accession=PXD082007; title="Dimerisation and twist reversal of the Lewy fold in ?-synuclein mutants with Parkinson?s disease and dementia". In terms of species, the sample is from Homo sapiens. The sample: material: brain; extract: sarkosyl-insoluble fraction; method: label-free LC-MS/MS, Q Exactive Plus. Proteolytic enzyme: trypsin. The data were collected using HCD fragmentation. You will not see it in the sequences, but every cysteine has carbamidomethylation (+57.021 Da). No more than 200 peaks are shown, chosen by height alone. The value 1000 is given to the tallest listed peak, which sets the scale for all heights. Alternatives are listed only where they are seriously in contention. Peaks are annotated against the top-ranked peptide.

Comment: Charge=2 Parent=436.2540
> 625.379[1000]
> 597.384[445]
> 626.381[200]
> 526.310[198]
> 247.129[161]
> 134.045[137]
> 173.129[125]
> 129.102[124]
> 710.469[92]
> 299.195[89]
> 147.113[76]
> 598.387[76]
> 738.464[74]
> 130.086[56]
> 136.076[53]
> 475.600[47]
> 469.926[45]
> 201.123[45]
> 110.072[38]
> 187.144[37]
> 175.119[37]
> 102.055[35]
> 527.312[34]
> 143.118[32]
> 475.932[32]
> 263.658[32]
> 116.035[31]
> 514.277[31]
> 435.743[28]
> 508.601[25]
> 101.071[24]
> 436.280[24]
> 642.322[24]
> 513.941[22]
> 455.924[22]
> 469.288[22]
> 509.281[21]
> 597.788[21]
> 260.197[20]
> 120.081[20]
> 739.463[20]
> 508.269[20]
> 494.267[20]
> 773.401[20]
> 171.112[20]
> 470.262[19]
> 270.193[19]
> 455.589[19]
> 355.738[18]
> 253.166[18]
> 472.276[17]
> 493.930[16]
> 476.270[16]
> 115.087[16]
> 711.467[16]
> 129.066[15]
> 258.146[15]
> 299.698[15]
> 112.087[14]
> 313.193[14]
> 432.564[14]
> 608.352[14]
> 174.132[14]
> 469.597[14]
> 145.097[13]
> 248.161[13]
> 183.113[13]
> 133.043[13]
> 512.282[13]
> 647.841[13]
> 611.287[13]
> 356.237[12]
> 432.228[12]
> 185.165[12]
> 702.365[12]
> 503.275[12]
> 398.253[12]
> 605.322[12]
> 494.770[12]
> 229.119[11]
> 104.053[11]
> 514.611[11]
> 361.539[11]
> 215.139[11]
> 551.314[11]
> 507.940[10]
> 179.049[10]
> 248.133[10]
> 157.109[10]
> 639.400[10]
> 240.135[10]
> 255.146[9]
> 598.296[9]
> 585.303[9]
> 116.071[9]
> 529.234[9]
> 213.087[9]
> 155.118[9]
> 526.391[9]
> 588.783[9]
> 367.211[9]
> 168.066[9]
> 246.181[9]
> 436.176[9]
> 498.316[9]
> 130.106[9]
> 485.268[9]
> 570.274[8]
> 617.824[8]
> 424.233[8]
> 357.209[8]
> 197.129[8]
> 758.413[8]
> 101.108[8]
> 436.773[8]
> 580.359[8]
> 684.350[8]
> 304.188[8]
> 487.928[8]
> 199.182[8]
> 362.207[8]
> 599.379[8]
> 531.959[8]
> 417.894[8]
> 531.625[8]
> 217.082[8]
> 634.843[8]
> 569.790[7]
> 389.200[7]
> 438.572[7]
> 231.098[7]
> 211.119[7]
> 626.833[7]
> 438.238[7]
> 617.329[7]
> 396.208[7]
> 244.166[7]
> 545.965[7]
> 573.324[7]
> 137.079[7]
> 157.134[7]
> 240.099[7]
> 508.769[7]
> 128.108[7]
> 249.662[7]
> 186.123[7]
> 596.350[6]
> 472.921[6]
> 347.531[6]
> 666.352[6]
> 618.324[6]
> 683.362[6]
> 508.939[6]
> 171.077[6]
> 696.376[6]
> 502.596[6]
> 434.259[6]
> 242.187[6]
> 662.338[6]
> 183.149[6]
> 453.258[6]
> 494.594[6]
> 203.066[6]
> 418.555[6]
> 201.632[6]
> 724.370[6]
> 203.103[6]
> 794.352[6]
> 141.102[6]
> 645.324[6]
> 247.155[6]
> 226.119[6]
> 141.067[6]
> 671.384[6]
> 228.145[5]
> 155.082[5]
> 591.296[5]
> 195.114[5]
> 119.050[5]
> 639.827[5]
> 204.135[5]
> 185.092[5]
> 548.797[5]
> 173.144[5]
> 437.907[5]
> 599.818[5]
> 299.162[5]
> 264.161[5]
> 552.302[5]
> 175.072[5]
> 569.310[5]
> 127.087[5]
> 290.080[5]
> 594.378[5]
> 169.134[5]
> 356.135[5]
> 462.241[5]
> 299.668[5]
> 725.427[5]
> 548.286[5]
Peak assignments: 134.045 -> y1, 247.129 -> y2, 758.413 -> y7, 270.193 -> b2, 398.253 -> b3, 469.288 -> b4, 526.310 -> b5, 263.658 -> b5²⁺, 625.379 -> b6, 313.193 -> b6²⁺, 738.464 -> b7, 116.035 -> y1-H2O, 229.119 -> y2-H2O, 253.166 -> b2-NH3, 509.281 -> b5-NH3, 255.146 -> b5-NH3²⁺, 608.352 -> b6-NH3, 304.188 -> b6-H2O²⁺, 498.316 -> a5, 597.384 -> a6, 710.469 -> a7, 129.066 -> internal-AG, 101.071 -> immonium Q, 112.087 -> immonium R-NH3, 248.133 -> y2 M+1, 264.161 -> b5²⁺ M+1, 527.312 -> b5 M+1, 598.387 -> a6 M+1, 626.381 -> b6 M+1, 711.467 -> a7 M+1, 739.463 -> b7 M+1
First choice: IRQAGVID - 0.99
Elemental formula: C37H66N12O12
Error: +1.3 ppm
Explained intensity: 54%
Bonds covered: 7 of 7
Protein: Cold shock domain-containing protein E1 (CSDE1, O75534)
Location: 791-798
Residues whose order the peaks leave open: none